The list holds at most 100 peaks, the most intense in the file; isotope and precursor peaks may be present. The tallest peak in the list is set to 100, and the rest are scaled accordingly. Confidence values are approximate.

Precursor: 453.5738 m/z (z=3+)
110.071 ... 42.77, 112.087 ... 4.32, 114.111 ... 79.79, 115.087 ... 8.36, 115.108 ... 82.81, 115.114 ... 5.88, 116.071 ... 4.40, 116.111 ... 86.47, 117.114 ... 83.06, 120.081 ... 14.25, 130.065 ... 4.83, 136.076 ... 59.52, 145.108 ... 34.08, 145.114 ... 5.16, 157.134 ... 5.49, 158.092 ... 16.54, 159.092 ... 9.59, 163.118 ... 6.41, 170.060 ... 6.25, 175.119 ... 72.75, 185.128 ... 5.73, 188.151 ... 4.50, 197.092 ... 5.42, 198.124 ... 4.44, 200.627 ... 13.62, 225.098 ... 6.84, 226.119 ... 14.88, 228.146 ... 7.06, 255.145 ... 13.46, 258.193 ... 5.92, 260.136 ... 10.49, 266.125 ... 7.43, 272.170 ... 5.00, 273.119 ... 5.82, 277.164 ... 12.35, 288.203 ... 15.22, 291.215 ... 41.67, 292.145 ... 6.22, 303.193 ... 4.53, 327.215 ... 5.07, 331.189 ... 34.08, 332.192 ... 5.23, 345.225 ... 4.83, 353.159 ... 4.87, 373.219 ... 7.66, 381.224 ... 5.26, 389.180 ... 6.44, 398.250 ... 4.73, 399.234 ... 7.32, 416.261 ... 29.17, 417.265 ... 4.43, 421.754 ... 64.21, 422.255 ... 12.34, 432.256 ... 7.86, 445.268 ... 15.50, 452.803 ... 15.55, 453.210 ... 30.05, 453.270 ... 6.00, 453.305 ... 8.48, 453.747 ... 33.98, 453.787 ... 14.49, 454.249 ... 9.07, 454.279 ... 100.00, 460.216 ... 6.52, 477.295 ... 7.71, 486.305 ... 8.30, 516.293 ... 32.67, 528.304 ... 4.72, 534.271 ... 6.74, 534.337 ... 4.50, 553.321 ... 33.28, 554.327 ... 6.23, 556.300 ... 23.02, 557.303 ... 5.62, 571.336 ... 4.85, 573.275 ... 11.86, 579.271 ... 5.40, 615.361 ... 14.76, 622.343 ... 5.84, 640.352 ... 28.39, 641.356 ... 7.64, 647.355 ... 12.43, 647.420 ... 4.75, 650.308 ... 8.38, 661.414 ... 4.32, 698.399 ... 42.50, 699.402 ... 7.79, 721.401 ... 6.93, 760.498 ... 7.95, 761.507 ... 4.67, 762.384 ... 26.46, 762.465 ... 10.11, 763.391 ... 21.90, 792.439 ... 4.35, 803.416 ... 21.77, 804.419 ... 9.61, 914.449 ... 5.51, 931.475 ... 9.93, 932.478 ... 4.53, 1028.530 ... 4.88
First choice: [+144.1021]-WPQYSHQLR (0.99)
Modifications: an iTRAQ 4-plex tag on the N-terminus | Intensity explained: 54% | Backbone bonds with an ion: 8 of 8 | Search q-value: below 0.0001 | Organism: Mus musculus
Assignments:
| m/z | ion |
|---|---|
| 116.111 | reporter ion |
| 117.114 | reporter ion |
| 115.108 | reporter ion |
| 114.111 | reporter ion |
| 175.119 | y1+ |
| 136.076 | imm. Y |
| 110.071 | imm. H |
| 145.108 | cleaved tag |
| 331.189 | b1+ |
| 553.321 | y4+ |
| 416.261 | y3+ |
| 640.352 | y5+ |
| 556.300 | b3+ |
| 803.416 | y6+ |
| 158.092 | y1-NH3+ |
| 288.203 | y2+ |
| 226.119 | int(PQ) |
| 277.164 | y4++ |
| 931.475 | y7+ |
| 804.419 | y6+ isotope |
| 159.092 | imm. W |
| 641.356 | y5+ isotope |
| 266.125 | int(HQ) |
| 399.234 | y3-NH3+ |
| 225.098 | int(SH) |
| 389.180 | int(PQY) |
| 554.327 | y4+ isotope |
| 115.114 | reporter ion |
| 622.343 | y5-H2O+ |
| 557.303 | b3+ isotope |
| 914.449 | y7-NH3+ |
| 332.192 | b1+ isotope |
| 1028.530 | y8+ |
| 353.159 | int(SHQ) |
| 398.250 | y3-H2O+ |
| 528.304 | a3+ |
| 303.193 | a1+ |
| 932.478 | y7+ isotope |
| 198.124 | int(PQ-CO) |
| 417.265 | y3+ isotope |
| 112.087 | imm. R-NH3 |

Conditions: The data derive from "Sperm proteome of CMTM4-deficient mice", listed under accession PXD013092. Sample species: Mus musculus. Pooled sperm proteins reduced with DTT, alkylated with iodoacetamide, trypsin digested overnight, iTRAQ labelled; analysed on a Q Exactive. Recorded for this sample: material: sperm; itraq mix: Cmtm4 knockout and wild type. For digestion, trypsin was used. Instrument = Q Exactive.